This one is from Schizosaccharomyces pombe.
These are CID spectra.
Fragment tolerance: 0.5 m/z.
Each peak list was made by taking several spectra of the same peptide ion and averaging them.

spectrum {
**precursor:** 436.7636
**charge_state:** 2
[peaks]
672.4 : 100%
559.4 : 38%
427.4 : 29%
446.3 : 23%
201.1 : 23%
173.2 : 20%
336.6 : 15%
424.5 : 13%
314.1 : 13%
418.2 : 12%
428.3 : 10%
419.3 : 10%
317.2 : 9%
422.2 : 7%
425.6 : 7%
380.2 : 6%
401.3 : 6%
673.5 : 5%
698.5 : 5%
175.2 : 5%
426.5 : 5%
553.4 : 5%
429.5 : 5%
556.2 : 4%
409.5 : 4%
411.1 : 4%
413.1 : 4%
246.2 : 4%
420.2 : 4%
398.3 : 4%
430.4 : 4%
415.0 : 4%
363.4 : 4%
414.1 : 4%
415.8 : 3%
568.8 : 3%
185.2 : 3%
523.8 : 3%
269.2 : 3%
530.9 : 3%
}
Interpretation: SILLEAAR (very high, 99%)
Molecular formula: C38H69N11O12 | Share of listed intensity explained: 69% | Cleavages seen: 6 of 7 | Source protein: Heat shock protein 70 homolog lhs1 (SPAC1F5.06, Q10061) | Order not shown by the fragments: S1-I2
Fragment annotation:
- 173.2: a2
- 175.2: y1
- 201.1: b2
- 246.2: y2
- 314.1: b3
- 317.2: y3
- 336.6: y6++
- 427.4: b4
- 428.3: b4 isotope
- 446.3: y4
- 559.4: y5
- 672.4: y6
- 673.5: y6 isotope
- 698.5: b7